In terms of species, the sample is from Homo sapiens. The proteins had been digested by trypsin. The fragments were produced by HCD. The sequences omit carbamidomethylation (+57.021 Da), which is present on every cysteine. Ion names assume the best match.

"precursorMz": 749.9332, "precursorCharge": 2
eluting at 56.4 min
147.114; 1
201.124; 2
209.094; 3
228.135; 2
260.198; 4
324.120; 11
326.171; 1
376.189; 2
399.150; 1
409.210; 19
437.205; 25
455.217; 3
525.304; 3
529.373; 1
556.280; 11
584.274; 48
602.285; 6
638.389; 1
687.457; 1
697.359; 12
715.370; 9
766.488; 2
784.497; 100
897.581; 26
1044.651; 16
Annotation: 147.11 y(1), 209.09 b(2)-H2O, 260.20 y(2), 324.12 b(3)-H2O, 326.17 internal-PDL, 376.19 internal-DLF, 437.21 b(4)-H2O, 455.22 b(4), 525.30 internal-PGTGLV, 529.37 y(5), 584.27 b(5)-H2O, 602.29 b(5), 697.36 b(6)-H2O, 715.37 b(6), 766.49 y(8)-H2O, 784.50 y(8), 897.58 y(9), 1044.65 y(10)
Proposed sequence: EPDLFIPGTGLVLK, highly likely, 90%
Molecular formula: C71H115N15O20; Mass error: +5.0 ppm; Matched intensity: 88%; Backbone bonds with an ion: 6 of 13; Protein's organism: Homo sapiens; Order taken from the database: E1-L4, P7-T9, G10-V12